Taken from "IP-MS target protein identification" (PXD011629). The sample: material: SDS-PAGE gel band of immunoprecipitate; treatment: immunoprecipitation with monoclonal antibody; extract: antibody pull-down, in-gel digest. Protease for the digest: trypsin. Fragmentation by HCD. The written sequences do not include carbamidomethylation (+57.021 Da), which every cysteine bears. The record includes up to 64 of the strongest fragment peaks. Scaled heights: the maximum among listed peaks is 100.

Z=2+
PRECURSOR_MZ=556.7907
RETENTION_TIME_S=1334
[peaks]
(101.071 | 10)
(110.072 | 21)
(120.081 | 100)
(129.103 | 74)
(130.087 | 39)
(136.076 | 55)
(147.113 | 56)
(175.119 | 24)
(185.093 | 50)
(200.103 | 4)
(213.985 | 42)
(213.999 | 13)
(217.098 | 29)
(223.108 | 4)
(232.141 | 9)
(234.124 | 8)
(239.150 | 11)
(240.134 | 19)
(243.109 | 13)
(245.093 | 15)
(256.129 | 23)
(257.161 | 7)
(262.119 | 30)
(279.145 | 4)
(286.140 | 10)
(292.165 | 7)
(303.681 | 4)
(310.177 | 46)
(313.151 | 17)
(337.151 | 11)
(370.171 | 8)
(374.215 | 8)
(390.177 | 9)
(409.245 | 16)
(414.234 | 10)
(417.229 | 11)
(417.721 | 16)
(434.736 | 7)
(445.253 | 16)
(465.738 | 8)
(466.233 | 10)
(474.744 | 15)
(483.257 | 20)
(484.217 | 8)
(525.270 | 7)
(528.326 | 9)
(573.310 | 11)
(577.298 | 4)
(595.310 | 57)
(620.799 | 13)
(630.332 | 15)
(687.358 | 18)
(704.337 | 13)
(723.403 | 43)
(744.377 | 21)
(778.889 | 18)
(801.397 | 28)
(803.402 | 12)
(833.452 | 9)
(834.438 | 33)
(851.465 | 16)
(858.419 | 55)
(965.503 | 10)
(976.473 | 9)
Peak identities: 147.113 (y1), 310.177 (y2), 409.245 (y3), 595.310 (y5), 723.403 (y6), 851.465 (y7), 965.503 (y8), 483.257 (y8^2+), 262.119 (b2), 390.177 (b3), 704.337 (b6), 803.402 (b7), 129.103 (y1-H2O), 130.087 (y1-NH3), 292.165 (y2-H2O), 577.298 (y5-H2O), 833.452 (y7-H2O), 834.438 (y7-NH3), 417.229 (y7-H2O^2+), 417.721 (y7-NH3^2+), 474.744 (y8-NH3^2+), 245.093 (b2-NH3), 279.145 (b5-H2O^2+), 234.124 (a2), 243.109 (internal NQ), 257.161 (internal QK), 286.140 (internal GEV), 414.234 (internal KGEV), 101.071 (immonium Q), 120.081 (immonium F), 136.076 (immonium Y)
Possible identities:
  FNQKGEVYK, 0.99
PTMs: none; Share of listed intensity explained: 58%; Bond coverage: 7 of 8; Taxon: Homo sapiens; Order not shown by the fragments: G5-E6